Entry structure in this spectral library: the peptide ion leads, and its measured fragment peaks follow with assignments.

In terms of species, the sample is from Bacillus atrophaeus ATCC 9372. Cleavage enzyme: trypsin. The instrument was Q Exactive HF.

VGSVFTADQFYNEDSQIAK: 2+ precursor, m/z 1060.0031
147.113 17% <y1>, 157.097 13% <b2>, 159.113 11%, 216.097 9% <internal SQ>
218.149 46% <y2>, 219.150 15% <internal VF-28>, 221.128 7% <internal FT-28>, 226.118 66% <b3-18>
231.112 8% <internal FT-18>, 244.094 7% <internal DQ>, 244.128 60% <b3>, 247.143 17% <internal VF>
249.121 11% <internal FT>, 288.120 6% <internal TAD>, 297.155 6%, 297.191 39%
302.149 10%, 304.165 7%, 315.130 6% <internal ADQ>, 315.202 33% <a4>
316.164 7%, 325.186 41% <b4-18>, 328.165 5%, 329.180 8% <internal SQI>
331.233 29% <y3>, 343.197 16% <b4>, 346.174 13%, 363.204 12%
373.185 26%, 380.191 7%, 391.198 28% <internal GSVF>, 398.204 6%
408.222 8%, 426.233 9%, 427.234 14%, 435.181 12%
444.259 10%, 445.244 15%, 456.223 13%, 457.238 6%
459.296 12% <y4>, 462.267 18% <a5>, 472.255 16% <b5-18>, 474.234 11%
479.258 7%, 490.262 8% <b5>, 527.259 8%, 528.282 7%
538.295 8%, 545.267 15%, 546.325 62% <y5>, 554.229 7%
555.299 10%, 563.251 9%, 573.306 17% <b6-18>, 644.333 19% <b7-18>
661.350 33% <y6>, 687.294 7%, 759.359 8% <b8-18>, 777.379 12% <b8>
790.390 28% <y7>, 794.395 6%, 857.412 7%, 883.351 10%
883.913 8%, 887.418 16% <b9-18>, 904.435 79% <y8>, 940.943 11%
1034.479 7%, 1050.467 7% <y9-17>, 1051.475 9%, 1052.504 20% <b10>
1052.987 10%, 1067.497 100% <y9>, 1125.491 14%, 1196.529 19%
1197.552 10% <b11-18>, 1214.566 93% <y10>, 1309.620 13%, 1311.554 5%
1325.599 41% <y11-17>, 1342.626 40% <y11>, 1412.581 5%, 1438.643 14%
1440.636 10% <b13-18>, 1441.614 8% <b13-17>, 1457.653 88% <y12>, 1511.654 8% <y13-17>
1528.688 84% <y13>, 1531.669 8%, 1549.669 14%, 1566.701 19%
1612.699 9% <y14-17>, 1629.732 90% <y14>, 1632.700 6%, 1665.780 11%
1758.781 5% <y15-18>, 1759.755 10%, 1776.813 48% <y15>, 1778.788 20%
Chance of being right: 0.99

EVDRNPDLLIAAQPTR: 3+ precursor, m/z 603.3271
127.086 2%, 129.102 26%, 130.086 3%, 136.075 5%
146.292 2%, 147.112 4%, 157.133 4% <internal IA-28>, 175.119 16% <y1>
183.112 3%, 185.128 6% <internal IA>, 199.180 9% <internal LL-28>, 200.102 3% <internal AQ>
200.138 3%, 201.122 6% <a2>, 213.086 5% <internal PD>, 215.864 2%
225.098 2%, 227.175 4% <internal LL>, 243.135 2%, 271.137 3%
307.144 2%, 311.182 3%, 312.177 5%, 355.206 2% <y3-18>
356.190 13% <y3-17>, 373.218 31% <y3>, 396.168 4%, 404.685 2% <b7-18^2+>
405.182 3%, 413.688 5% <b7^2+>, 456.229 4%, 470.229 12% <b8^2+>
471.221 3%, 484.252 5% <y4-17>, 485.249 2% <internal VDRN>, 500.245 2% <b4>
501.274 15% <y4>, 504.269 3%, 512.255 4%, 526.769 8% <b9^2+>
542.799 3%, 572.218 3%, 572.314 51% <y5>, 596.276 11% <b5-18>
598.267 4%, 599.287 16%, 614.287 6% <b5>, 626.322 3% <y6-17>
631.146 2%, 643.351 100% <y6>, 697.331 3%, 712.363 6%
713.390 5%, 744.343 4%, 753.290 2%, 756.435 57% <y7>
790.433 3% <y14^2+>, 808.355 12% <b7-18>, 810.383 4%, 825.450 3%
826.203 3%, 826.367 43% <b7>, 840.382 3%, 869.521 12% <y8>
870.510 6%, 921.434 6% <b8-18>, 922.454 4%, 923.482 4%
939.449 50% <b8>, 953.462 3%, 982.597 3% <y9>, 1006.515 5%
1024.547 9%, 1025.532 5%, 1034.515 8% <b9-18>, 1052.304 3%
1052.537 53% <b9>, 1165.624 4% <b10>, 1166.603 2%, 1794.796 2%
Chance of being right: 0.99